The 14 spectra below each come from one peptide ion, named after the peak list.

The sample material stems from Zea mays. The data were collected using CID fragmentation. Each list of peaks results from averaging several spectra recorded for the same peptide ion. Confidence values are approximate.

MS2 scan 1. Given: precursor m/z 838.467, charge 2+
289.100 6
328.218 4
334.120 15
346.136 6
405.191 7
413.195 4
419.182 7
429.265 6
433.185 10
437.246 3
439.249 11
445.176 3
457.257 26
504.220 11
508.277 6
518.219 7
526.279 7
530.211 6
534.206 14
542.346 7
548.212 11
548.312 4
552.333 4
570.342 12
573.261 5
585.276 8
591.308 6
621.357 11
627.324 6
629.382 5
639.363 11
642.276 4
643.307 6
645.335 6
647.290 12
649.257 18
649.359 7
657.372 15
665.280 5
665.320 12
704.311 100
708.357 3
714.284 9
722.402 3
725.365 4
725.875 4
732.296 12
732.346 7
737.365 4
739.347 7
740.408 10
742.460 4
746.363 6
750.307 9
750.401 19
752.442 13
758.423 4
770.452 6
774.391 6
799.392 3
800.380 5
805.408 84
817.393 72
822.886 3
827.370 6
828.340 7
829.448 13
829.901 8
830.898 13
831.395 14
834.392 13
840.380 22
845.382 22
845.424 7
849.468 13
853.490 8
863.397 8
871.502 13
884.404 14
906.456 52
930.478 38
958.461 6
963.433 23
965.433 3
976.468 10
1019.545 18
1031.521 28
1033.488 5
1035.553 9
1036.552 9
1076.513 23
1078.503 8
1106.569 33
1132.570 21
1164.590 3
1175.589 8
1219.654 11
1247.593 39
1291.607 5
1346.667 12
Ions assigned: b3 at 328.218 | a4 at 429.265 | y3 at 437.246 | b4-H2O at 439.249 | b4 at 457.257 | y4 at 508.277 | a5 at 542.346 | b5-H2O at 552.333 | b5 at 570.342 | a6 at 629.382 | b6-H2O at 639.363 | b6 at 657.372 | y6 at 708.357 | y13^2 at 725.365 | y13^2 isotope at 725.875 | a7 at 742.460 | b7-H2O at 752.442 | b7 at 770.452 | y7 at 805.408 | prec-H2O^2 at 829.448 | b8-H2O at 853.490 | b8 at 871.502 | y8 at 906.456 | y9 at 1019.545 | y10 at 1106.569 | y11 at 1219.654
Match: LITELSLTPAEAYVR (prob. 99%)
Theoretical neutral mass: 1674.9192 Da
Cleavages seen: 10 of 14

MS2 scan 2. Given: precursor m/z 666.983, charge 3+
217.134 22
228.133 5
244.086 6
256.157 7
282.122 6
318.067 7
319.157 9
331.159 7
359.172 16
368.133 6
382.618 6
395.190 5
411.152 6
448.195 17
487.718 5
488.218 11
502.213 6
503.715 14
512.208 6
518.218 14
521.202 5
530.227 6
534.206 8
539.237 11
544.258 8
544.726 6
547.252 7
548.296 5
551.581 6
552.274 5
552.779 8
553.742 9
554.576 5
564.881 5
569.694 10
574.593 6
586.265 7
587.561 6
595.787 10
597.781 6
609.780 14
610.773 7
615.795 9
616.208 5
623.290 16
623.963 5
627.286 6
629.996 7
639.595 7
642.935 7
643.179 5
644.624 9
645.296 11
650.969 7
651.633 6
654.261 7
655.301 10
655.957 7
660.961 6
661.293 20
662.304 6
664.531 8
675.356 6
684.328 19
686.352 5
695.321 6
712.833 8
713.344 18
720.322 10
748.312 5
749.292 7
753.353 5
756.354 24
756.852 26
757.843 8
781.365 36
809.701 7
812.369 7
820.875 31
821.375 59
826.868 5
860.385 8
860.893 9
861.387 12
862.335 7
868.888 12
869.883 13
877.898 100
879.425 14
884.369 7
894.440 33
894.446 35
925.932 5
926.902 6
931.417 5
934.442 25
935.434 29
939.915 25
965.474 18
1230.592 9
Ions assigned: a2 at 217.134 | int. LN at 228.133 | int. NE at 244.086 | int. AIA at 256.157 | y3 at 319.157 | b3 at 359.172 | int. ESGH at 411.152 | y4 at 448.195 | b4 at 488.218 | y5-NH3 at 530.227 | b10-NH3^2 at 544.726 | y5 at 547.252 | b11^2 at 609.780 | y11^2 at 615.795 | y17^3 at 623.290 | b12^2 at 645.296 | prec-H2O^3 at 660.961 | prec-NH3^3 at 661.293 | y12^2 at 684.328 | y13^2 at 712.833 | y14^2 at 756.354 | y14^2 isotope at 756.852 | y7 at 781.365 | y15-NH3^2 at 812.369 | y15^2 at 820.875 | y15^2 isotope at 821.375 | b16-H2O^2 at 860.385 | b16-NH3^2 at 860.893 | b16-NH3^2 isotope at 861.387 | y16-H2O^2 at 868.888 | y16^2 at 877.898 | y8 at 894.446 | y17-NH3^2 at 925.932 | b17^2 at 926.902 | y17^2 at 934.442 | y9 at 965.474 | y11 at 1230.592
Match: MLNESGHQHAIAYVEGDK (prob. 99%)
Theoretical neutral mass: 1997.9265 Da
Cleavages seen: 15 of 17

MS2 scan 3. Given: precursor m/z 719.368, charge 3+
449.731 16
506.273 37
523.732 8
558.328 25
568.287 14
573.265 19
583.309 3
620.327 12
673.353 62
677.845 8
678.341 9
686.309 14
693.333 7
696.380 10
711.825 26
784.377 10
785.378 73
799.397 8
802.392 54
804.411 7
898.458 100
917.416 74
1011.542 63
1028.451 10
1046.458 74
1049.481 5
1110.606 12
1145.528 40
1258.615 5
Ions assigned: b8^2 at 449.731 | b9^2 at 506.273 | y9^2 at 523.732 | y5 at 558.328 | int. PEEVL at 568.287 | y10^2 at 573.265 | b11^2 at 620.327 | y6 at 673.353 | b12^2 at 677.845 | b12^2 isotope at 678.341 | b6 at 686.309 | y7-H2O at 784.377 | b7 at 785.378 | y7 at 802.392 | b8 at 898.458 | y8 at 917.416 | b9 at 1011.542 | y9-H2O at 1028.451 | y9 at 1046.458 | b10 at 1110.606 | y10 at 1145.528 | y11 at 1258.615
Match: MAKPEEVLIVEDEN(+0.98)GNIVR (prob. 98%)
Theoretical neutral mass: 2155.0831 Da
Cleavages seen: 9 of 18

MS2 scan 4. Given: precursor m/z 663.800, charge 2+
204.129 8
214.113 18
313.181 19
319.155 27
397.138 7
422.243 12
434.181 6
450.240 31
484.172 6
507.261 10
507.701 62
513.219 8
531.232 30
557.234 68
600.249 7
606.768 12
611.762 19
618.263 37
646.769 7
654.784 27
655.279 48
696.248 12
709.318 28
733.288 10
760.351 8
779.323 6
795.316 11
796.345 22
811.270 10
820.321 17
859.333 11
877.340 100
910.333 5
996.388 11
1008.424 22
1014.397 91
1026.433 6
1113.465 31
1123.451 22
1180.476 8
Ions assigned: y2 at 204.129 | b2 at 214.113 | b3 at 313.181 | y3 at 319.155 | int. HGSD at 397.138 | a4 at 422.243 | y4 at 434.181 | b4 at 450.240 | b5 at 507.261 | y10^2 at 507.701 | y5-H2O at 513.219 | y5 at 531.232 | y11^2 at 557.234 | y6-H2O at 600.249 | y12^2 at 606.768 | y6 at 618.263 | prec-H2O^2 at 654.784 | prec-NH3^2 at 655.279 | b7 at 709.318 | y7 at 733.288 | b8-NH3 at 779.323 | b8 at 796.345 | y8 at 820.321 | y9-H2O at 859.333 | y9 at 877.340 | y10-H2O at 996.388 | b10 at 1008.424 | y10 at 1014.397 | y11 at 1113.465 | b11 at 1123.451 | b12 at 1180.476
Match: NVVHGSDSPDN(+0.98)GK (prob. 99%)
Theoretical neutral mass: 1325.5848 Da
Cleavages seen: 12 of 12

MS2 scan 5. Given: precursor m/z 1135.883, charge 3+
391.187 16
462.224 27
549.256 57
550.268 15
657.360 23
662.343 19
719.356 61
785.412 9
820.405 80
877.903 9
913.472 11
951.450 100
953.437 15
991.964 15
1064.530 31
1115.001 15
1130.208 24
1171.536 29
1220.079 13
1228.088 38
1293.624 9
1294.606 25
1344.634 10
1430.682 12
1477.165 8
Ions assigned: y3 at 391.187 | y4 at 462.224 | y5 at 549.256 | y5 isotope at 550.268 | b6 at 657.360 | y6 at 662.343 | y7 at 719.356 | b7 at 785.412 | y8 at 820.405 | b17^2 at 877.903 | b8 at 913.472 | y9 at 951.450 | b19^2 at 991.964 | y10 at 1064.530 | b21^2 at 1115.001 | prec-NH3^3 at 1130.208 | b22^2 at 1171.536 | b23^2 at 1228.088
Match: LLEVAMQQSATDHATGTIDMDLIMTGISASER (prob. 90%)
Theoretical neutral mass: 3404.6262 Da
Cleavages seen: 14 of 31

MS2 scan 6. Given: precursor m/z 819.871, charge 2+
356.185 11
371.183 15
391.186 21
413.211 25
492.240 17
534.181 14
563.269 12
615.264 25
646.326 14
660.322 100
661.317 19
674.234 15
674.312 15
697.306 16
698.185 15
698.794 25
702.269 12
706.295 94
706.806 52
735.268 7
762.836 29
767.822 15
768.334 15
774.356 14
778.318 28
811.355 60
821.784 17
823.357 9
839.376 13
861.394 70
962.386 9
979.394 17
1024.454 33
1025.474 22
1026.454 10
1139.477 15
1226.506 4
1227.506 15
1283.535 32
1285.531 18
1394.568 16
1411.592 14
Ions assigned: b3 at 356.185 | y3 at 391.186 | b4 at 413.211 | y4 at 492.240 | y5 at 563.269 | b6 at 615.264 | y6 at 660.322 | y6 isotope at 661.317 | y13^2 at 706.295 | y13^2 isotope at 706.806 | y14^2 at 762.836 | y7 at 774.356 | b7 at 778.318 | prec-NH3^2 at 811.355 | y8 at 861.394 | b9 at 979.394 | y9 at 1024.454 | y9 isotope at 1025.474 | y10 at 1139.477 | y11 at 1226.506 | y12 at 1283.535 | y13-NH3 at 1394.568 | y13 at 1411.592
Match: NLQGSDYSNPATSER (prob. 99%)
Theoretical neutral mass: 1637.7281 Da
Cleavages seen: 12 of 14

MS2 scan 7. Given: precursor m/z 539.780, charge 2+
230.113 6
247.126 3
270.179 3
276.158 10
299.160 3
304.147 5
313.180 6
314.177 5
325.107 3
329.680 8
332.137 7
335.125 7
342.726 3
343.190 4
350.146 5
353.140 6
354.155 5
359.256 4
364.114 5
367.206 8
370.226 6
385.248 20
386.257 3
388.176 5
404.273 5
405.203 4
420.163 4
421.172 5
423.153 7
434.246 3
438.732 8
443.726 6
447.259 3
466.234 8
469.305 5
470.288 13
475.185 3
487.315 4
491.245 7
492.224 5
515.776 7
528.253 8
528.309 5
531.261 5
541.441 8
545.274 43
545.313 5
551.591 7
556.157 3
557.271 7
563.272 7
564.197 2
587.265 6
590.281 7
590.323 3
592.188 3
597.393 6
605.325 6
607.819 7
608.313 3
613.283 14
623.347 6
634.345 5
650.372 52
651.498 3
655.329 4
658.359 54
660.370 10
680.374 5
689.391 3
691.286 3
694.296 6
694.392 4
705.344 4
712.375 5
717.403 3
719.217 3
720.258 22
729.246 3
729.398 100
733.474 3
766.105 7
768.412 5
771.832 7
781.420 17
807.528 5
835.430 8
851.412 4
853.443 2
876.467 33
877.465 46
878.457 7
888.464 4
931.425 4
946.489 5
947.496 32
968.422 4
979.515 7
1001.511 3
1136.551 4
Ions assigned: y5^2 at 329.680 | b3-H2O at 332.137 | b3 at 350.146 | y3 at 385.248 | y3 isotope at 386.257 | b4 at 421.172 | y7^2 at 438.732 | int. FAIC(+57.02) at 492.224 | y4-NH3 at 528.253 | prec-NH3^2 at 531.261 | y4 at 545.274 | y5 at 658.359 | b6 at 694.296 | y6-NH3 at 712.375 | y6 at 729.398 | y7 at 876.467 | y8 at 947.496
Match: MAFAIC(+57.02)PIR (prob. 99%)
Theoretical neutral mass: 1077.5463 Da
Cleavages seen: 6 of 8

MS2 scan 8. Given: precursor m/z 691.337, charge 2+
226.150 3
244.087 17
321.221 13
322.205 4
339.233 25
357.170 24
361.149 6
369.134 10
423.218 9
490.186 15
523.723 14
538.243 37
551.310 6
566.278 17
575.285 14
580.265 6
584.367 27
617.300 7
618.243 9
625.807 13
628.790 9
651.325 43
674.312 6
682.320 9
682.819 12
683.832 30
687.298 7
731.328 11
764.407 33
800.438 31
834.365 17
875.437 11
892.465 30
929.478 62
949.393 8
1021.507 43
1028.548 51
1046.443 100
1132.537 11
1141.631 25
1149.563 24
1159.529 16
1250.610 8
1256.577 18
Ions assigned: b3 at 361.149 | y3 at 423.218 | b4 at 490.186 | y4 at 538.243 | y9-H2O^2 at 566.278 | y9^2 at 575.285 | y10-NH3^2 at 617.300 | b5 at 618.243 | y10^2 at 625.807 | y5 at 651.325 | prec-H2O^2 at 682.320 | prec-NH3^2 at 682.819 | b6 at 731.328 | y6 at 764.407 | y7-NH3 at 875.437 | y7 at 892.465 | y8 at 1021.507 | y9-NH3 at 1132.537 | y9 at 1149.563 | y10 at 1250.610
Match: MTQEQILDFEK (prob. 99%)
Theoretical neutral mass: 1380.6595 Da
Cleavages seen: 8 of 10

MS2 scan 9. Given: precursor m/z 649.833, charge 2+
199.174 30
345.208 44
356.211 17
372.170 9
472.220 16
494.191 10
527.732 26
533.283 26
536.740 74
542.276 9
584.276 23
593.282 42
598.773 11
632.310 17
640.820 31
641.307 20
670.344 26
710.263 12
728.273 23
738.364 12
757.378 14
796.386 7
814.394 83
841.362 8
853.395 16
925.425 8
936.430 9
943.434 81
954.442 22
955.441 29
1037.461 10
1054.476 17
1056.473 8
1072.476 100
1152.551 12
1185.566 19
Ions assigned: a2 at 199.174 | y3 at 345.208 | b3 at 356.211 | int. LEE at 372.170 | y9^2 at 472.220 | y10-H2O^2 at 527.732 | y5 at 533.283 | y10^2 at 536.740 | b5 at 542.276 | y11-H2O^2 at 584.276 | y11^2 at 593.282 | prec-H2O^2 at 640.820 | prec-NH3^2 at 641.307 | y6 at 670.344 | y7 at 757.378 | y8-H2O at 796.386 | y8 at 814.394 | b8 at 853.395 | y9-H2O at 925.425 | b9-H2O at 936.430 | y9 at 943.434 | b9 at 954.442 | y10-H2O at 1054.476 | y10 at 1072.476 | b11 at 1152.551 | y11 at 1185.566
Match: LLEEGSHSTPTK (prob. 99%)
Theoretical neutral mass: 1297.6514 Da
Cleavages seen: 10 of 11

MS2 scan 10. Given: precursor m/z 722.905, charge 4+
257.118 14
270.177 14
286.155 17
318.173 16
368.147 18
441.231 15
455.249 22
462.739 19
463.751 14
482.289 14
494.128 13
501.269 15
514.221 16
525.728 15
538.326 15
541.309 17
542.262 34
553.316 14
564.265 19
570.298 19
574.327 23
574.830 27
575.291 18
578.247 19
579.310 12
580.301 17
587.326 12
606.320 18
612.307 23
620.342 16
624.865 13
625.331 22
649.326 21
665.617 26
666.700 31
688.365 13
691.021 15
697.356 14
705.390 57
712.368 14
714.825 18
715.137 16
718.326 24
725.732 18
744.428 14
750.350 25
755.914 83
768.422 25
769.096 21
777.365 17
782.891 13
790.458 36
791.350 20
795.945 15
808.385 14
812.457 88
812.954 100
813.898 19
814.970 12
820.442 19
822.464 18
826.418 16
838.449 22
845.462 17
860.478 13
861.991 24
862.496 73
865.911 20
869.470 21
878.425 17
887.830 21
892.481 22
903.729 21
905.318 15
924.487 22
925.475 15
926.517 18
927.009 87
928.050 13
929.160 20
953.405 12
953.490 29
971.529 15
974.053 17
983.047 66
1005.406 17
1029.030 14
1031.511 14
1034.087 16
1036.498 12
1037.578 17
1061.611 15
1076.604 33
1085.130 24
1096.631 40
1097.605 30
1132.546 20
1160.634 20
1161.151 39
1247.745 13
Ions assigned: b4 at 441.231 | int. VQVQ at 455.249 | y10^2 at 574.327 | y10^2 isotope at 574.830 | b6 at 697.356 | y12^2 at 705.390 | y13^2 at 755.914 | b7-NH3 at 808.385 | y14^2 at 812.457 | y14^2 isotope at 812.954 | y15^2 at 861.991 | y23^3 at 892.481 | b8 at 924.487 | b8 isotope at 925.475 | y16^2 at 926.517 | y17-H2O^2 at 974.053 | y17^2 at 983.047 | b9 at 1037.578 | y9 at 1076.604 | y19^2 at 1096.631 | y20^2 at 1160.634 | y20^2 isotope at 1161.151
Match: NVQVQQQVIEVITYVASTVNKFPKR (prob. 99%)
Theoretical neutral mass: 2887.5920 Da
Cleavages seen: 12 of 24

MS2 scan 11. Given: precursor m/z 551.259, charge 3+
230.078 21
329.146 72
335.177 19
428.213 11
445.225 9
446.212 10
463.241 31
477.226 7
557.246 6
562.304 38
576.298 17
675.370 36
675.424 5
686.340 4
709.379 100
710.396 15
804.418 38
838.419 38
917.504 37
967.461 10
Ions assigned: b2 at 230.078 | b3 at 329.146 | y3 at 335.177 | b4 at 428.213 | y4-H2O at 445.225 | y4-NH3 at 446.212 | y4 at 463.241 | y5 at 562.304 | y6 at 709.379 | y7 at 838.419 | y8 at 967.461
Match: NDVVEQEEFVQGMK (prob. 99%)
Theoretical neutral mass: 1650.7559 Da
Cleavages seen: 9 of 13

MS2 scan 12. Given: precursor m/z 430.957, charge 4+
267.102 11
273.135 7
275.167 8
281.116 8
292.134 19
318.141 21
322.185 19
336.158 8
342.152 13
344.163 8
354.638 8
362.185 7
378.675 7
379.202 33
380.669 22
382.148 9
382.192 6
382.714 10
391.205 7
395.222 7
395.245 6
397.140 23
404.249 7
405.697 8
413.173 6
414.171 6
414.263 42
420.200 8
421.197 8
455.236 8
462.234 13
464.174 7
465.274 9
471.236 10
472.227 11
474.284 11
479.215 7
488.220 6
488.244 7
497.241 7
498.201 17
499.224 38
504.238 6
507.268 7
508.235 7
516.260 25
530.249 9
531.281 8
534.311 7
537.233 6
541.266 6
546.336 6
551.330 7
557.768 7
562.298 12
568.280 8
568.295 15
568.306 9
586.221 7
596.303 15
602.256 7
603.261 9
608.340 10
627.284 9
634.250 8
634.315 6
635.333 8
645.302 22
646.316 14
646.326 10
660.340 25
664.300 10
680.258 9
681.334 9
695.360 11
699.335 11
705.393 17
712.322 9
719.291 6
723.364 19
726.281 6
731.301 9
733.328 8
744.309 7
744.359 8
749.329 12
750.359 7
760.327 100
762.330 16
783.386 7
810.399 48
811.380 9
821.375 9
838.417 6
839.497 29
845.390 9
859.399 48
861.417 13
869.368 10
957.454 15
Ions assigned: y2 at 322.185 | b3 at 336.158 | int. HGF at 342.152 | y3-NH3 at 362.185 | y3 at 379.202 | y6^2 at 380.669 | y7-H2O^2 at 421.197 | b8-H2O^2 at 472.227 | b4 at 499.224 | y12^3 at 508.235 | y4 at 516.260 | y9^2 at 530.249 | b10^2 at 603.261 | y5-H2O at 627.284 | y5 at 645.302 | b6-H2O at 731.301 | b6 at 749.329 | y6 at 760.327 | y7 at 859.399
Match: PTHYYSLVDEHGFR (prob. 99%)
Theoretical neutral mass: 1719.8005 Da
Cleavages seen: 11 of 13

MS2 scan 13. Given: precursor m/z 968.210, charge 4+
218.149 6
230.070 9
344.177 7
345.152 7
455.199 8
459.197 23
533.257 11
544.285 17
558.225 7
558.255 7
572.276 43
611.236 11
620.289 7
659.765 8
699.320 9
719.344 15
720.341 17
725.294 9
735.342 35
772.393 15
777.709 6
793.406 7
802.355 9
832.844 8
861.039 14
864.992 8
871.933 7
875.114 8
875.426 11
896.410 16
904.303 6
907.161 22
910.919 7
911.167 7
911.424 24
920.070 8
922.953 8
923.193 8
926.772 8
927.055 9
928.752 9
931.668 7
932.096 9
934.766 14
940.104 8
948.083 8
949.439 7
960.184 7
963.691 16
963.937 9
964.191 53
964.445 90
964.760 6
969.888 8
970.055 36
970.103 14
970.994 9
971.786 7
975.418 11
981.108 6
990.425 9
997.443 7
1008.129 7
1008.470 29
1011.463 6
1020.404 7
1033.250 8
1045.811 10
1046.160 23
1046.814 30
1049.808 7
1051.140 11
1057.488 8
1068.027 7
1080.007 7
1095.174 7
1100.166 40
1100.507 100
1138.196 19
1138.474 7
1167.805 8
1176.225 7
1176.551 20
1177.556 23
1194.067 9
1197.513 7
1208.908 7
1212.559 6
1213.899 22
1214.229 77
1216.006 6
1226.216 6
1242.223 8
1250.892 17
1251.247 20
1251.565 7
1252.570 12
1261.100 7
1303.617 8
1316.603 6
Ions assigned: y2 at 218.149 | b3 at 345.152 | b4 at 459.197 | y4 at 533.257 | a5 at 544.285 | b5 at 572.276 | y5 at 719.344 | b6 at 735.342 | b14-NH3^2 at 802.355 | b23^3 at 861.039 | prec-H2O^4 at 963.691 | prec-NH3^4 at 963.937 | y26^3 at 970.103 | y27^3 at 1008.129 | y28^3 at 1045.811 | y28^3 isotope at 1046.160 | b29^3 at 1051.140 | y19^2 at 1068.027 | y29^3 at 1100.166 | y29^3 isotope at 1100.507 | y32^3 at 1213.899 | y32^3 isotope at 1214.229
Match: MVNNIYLNMDAFHGDKDHGGVHDGTTVVLWEWAK (prob. 90%)
Theoretical neutral mass: 3868.8090 Da
Cleavages seen: 12 of 33

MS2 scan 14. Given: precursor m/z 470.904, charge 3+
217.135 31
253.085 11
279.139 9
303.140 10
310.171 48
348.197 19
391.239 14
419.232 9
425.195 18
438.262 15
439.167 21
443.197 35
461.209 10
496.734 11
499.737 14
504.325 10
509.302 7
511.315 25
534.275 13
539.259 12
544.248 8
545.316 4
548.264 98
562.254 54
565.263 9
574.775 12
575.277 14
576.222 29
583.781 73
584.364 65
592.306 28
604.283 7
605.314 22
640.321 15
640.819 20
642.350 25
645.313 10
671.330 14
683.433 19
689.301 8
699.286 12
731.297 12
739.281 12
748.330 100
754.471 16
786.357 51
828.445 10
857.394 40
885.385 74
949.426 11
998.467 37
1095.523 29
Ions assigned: a2 at 217.135 | int. HD at 253.085 | y2 at 310.171 | int. PLH at 348.197 | int. APLH at 419.232 | y3 at 425.195 | int. WHD at 439.167 | y6^2 at 443.197 | y7^2 at 499.737 | int. PLHW at 534.275 | y8-H2O^2 at 539.259 | y4-H2O at 544.248 | y8^2 at 548.264 | y4 at 562.254 | y9-H2O^2 at 574.775 | y9-H2O^2 isotope at 575.277 | int. HWHD at 576.222 | y9^2 at 583.781 | y10^2 at 640.321 | y10^2 isotope at 640.819 | int. PLHWH at 671.330 | y5-NH3 at 731.297 | y5 at 748.330 | int. PLHWHD at 786.357 | y6 at 885.385 | y7 at 998.467 | y8 at 1095.523
Match: MLAPLHWHDYK (prob. 99%)
Theoretical neutral mass: 1409.6914 Da
Cleavages seen: 9 of 10